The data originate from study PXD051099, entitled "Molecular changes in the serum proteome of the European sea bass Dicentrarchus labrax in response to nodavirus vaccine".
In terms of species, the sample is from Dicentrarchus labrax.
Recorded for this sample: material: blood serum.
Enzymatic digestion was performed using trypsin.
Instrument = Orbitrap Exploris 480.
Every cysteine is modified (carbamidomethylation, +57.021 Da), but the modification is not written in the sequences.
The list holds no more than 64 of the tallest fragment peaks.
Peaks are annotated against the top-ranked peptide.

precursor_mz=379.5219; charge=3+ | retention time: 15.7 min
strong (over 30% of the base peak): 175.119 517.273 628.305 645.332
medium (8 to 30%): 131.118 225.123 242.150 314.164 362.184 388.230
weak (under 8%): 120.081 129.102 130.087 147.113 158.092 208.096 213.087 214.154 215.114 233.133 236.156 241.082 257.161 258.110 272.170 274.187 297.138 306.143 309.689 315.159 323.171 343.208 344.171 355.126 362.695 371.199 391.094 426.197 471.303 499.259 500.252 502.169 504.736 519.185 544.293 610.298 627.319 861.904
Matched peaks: 120.081 F immonium, 158.092 y1-NH3, 175.119 y1, 236.156 y4^2+, 272.170 y2, 309.689 y5^2+, 343.208 y3, 471.303 y4, 504.736 y8^2+, 519.185 b4
Proposed peptides:
  KCDDFKAPR - 0.90
Molecular formula: C48H77N15O15S | Protein: ferroxidase (f5, A0A8C4P120) | Position in protein: 332-340 | Species: Dicentrarchus labrax | Precursor neutral mass: 1135.544 Da